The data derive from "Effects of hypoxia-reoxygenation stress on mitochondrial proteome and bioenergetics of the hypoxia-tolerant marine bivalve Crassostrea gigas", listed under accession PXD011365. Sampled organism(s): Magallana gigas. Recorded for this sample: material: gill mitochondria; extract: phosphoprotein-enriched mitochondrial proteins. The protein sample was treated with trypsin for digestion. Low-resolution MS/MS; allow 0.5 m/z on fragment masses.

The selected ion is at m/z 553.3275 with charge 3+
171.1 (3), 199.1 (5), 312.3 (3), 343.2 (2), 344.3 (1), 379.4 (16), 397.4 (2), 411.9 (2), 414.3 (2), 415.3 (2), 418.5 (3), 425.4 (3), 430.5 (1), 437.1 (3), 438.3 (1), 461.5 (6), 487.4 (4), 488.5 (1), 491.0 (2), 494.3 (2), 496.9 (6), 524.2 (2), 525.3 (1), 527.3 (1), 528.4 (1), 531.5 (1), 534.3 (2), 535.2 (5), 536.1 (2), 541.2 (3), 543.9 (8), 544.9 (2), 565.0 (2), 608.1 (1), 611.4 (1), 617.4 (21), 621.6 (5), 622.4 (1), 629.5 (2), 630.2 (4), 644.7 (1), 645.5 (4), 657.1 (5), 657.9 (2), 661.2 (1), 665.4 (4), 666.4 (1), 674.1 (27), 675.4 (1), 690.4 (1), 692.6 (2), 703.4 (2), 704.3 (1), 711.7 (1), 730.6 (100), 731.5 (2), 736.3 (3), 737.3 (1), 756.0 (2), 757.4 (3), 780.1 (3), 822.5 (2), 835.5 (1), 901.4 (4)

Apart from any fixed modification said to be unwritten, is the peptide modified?
Modifications to report: none.

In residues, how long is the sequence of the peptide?
Residues: 14.

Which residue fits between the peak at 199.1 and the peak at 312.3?
A gap of 113.2 fits leucine or isoleucine (L/I), residue mass 113.1.

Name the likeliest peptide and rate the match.
VVILFVDDPRPFLK (0.99)

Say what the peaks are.
a2: 171.1
b2: 199.1
b3: 312.3
y6^2+: 379.4
b4: 425.4
y9^2+: 543.9
y10^2+ or b11-H2O^2+: 617.4
y11^2+: 674.1
y12^2+: 730.6
y6: 757.4
y13^2+: 780.1
b8: 901.4

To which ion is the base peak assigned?
The m/z 730.6 peak is y12^2+, meaning the last 12 residues (ILFVDDPRPFLK), charge 2+.